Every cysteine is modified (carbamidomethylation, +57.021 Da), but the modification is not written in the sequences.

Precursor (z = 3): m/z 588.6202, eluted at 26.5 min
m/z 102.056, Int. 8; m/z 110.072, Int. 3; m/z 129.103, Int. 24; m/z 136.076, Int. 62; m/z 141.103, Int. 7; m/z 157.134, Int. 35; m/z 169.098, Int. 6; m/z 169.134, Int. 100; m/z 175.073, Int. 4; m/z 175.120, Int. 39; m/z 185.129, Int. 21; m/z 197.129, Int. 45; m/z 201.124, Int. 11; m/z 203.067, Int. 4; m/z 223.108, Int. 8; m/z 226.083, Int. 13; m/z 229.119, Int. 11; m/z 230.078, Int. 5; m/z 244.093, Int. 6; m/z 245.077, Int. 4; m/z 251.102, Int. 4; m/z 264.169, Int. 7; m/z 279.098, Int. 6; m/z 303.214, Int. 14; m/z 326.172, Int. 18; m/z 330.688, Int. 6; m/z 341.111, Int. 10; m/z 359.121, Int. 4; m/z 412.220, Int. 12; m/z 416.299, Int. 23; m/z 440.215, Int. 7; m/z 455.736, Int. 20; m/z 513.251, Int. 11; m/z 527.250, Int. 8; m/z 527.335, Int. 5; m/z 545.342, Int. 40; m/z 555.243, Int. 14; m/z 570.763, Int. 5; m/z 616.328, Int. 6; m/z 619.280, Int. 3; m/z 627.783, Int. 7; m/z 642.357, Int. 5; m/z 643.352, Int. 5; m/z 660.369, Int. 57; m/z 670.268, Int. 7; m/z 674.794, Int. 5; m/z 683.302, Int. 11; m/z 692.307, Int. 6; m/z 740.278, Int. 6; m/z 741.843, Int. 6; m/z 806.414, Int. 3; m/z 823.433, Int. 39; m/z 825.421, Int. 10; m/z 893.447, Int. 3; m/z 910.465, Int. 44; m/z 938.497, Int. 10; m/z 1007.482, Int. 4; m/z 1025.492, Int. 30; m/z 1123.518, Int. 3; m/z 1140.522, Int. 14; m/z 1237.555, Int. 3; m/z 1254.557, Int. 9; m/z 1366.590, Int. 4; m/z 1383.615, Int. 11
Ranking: {"IAPVENDN(+0.98)SYDELKR": "confident"}
Modified residues: deamidation on N8
Error: +0.8 ppm
Share of listed intensity explained: 92%
Taxon: Homo sapiens
Residues whose order the peaks leave open: I1-A2
Fragment ions: 102.06 is Imm-E | 136.08 is Imm-Y | 141.10 is internal AP-CO | 157.13 is a2 | 169.10 is internal AP | 169.13 is internal PV-CO | 175.07 is internal N(+0.98)S-CO | 175.12 is y1 | 185.13 is b2 | 197.13 is internal PV | 201.12 is internal VE-CO | 203.07 is internal N(+0.98)S | 223.11 is internal SY-CO | 226.08 is internal EN-H2O | 229.12 is internal VE | 230.08 is internal ND | 244.09 is internal EN | 245.08 is internal DE | 251.10 is internal SY | 264.17 is b3-H2O | 279.10 is internal YD | 303.21 is y2 | 326.17 is internal PVE | 330.69 is y5(2+) | 341.11 is internal END-H2O | 359.12 is internal END | 412.22 is y6(2+) | 416.30 is y3 | 440.22 is internal PVEN | 455.74 is y7(2+) | 513.25 is y8(2+) | 527.25 is y13(3+) | 527.34 is y4-H2O | 545.34 is y4 | 555.24 is internal PVEND | 570.76 is y9(2+) | 627.78 is y10(2+) | 642.36 is y5-H2O | 660.37 is y5 | 670.27 is internal PVENDN(+0.98) | 683.30 is y11-H2O(2+) | 692.31 is y11(2+) | 741.84 is y12(2+) | 806.41 is y6-NH3 | 823.43 is y6 | 893.45 is y7-NH3 | 910.47 is y7 | 1007.48 is y8-H2O | 1025.49 is y8 | 1140.52 is y9 | 1254.56 is y10 | 1366.59 is y11-NH3 | 1383.62 is y11

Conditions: Organism of origin: Homo sapiens. Conditions of this sample: material: ejaculated spermatozoa. Protein cleavage by trypsin. Fragmentation mode: HCD.